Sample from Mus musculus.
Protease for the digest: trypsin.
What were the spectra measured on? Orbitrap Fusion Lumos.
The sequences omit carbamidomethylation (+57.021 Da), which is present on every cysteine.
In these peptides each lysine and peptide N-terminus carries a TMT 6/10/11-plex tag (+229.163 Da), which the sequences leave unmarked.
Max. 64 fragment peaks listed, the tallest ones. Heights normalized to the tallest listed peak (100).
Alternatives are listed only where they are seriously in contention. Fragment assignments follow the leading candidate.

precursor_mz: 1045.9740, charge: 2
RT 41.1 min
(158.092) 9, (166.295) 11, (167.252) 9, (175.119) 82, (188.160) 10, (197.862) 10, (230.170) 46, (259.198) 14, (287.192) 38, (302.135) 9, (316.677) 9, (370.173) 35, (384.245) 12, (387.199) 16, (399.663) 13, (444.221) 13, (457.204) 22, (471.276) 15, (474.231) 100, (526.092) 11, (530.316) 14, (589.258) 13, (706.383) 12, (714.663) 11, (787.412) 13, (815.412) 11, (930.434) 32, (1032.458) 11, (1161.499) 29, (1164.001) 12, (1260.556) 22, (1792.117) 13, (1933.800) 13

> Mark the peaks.
175.119 [y1], 387.199 [y3], 474.231 [y4], 589.258 [y5], 1032.458 [y10], 1161.499 [y11], 287.192 [b1], 384.245 [b2], 471.276 [b3], 815.412 [b6], 930.434 [b7], 1260.556 [b11], 158.092 [y1-NH3], 370.173 [y3-NH3], 457.204 [y4-NH3], 259.198 [a1], 787.412 [a6], 230.170 [cleaved tag]

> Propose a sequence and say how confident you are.
  GPSSQEDESGGLEDSPDR, 99%

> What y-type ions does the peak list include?
y1, y3, y4, y5, y10 and y11.